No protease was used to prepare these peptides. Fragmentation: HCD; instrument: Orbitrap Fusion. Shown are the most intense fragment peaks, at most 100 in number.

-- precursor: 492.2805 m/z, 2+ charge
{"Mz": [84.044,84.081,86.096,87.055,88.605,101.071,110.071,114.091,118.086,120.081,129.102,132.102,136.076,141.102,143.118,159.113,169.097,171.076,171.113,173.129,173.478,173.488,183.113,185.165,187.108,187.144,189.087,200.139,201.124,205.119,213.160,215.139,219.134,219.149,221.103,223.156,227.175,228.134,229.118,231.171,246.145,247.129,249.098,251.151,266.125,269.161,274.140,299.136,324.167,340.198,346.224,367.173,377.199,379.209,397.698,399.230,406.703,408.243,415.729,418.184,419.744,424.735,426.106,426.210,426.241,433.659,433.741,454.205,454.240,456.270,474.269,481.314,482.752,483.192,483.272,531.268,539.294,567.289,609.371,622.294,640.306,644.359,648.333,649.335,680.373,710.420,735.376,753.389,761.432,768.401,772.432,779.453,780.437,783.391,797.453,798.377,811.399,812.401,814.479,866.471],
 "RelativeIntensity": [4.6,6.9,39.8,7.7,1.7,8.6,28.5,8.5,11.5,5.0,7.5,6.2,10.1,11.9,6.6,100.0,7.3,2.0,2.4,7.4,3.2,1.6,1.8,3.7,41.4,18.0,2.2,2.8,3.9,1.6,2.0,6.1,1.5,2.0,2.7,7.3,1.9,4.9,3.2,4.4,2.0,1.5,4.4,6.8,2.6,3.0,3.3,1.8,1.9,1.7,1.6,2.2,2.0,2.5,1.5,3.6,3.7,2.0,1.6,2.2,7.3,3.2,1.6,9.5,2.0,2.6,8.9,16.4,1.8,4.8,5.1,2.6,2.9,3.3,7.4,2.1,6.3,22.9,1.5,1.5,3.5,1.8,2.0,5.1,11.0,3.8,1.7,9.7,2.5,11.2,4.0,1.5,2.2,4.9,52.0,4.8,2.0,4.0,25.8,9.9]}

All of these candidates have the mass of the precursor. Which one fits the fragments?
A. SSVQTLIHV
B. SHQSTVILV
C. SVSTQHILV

(C)

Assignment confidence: confident, 99%
Fragment annotation: 84.04 [Imm-Q-NH3], 86.10 [Imm-L/I], 101.07 [Imm-Q], 110.07 [Imm-H], 118.09 [y1], 159.11 [a2], 169.10 [b2-H2O], 171.08 [ST-H2O internal], 187.11 [b2], 189.09 [ST internal], 213.16 [y2-H2O], 223.16 [HI-CO internal], 227.18 [IL internal], 231.17 [y2], 246.15 [a3], 251.15 [HI internal], 266.13 [QH internal], 274.14 [b3], 367.17 [TQH internal], 377.20 [b7++], 379.21 [QHI internal], 399.23 [y7++], 424.74 [b8-H2O++], 433.74 [b8++], 454.21 [STQH internal], 481.31 [y4], 483.27 [p-H2O++], 609.37 [y5], 622.29 [b6-H2O], 640.31 [b6], 710.42 [y6], 735.38 [b7-H2O], 753.39 [b7], 797.45 [y7], 866.47 [b8]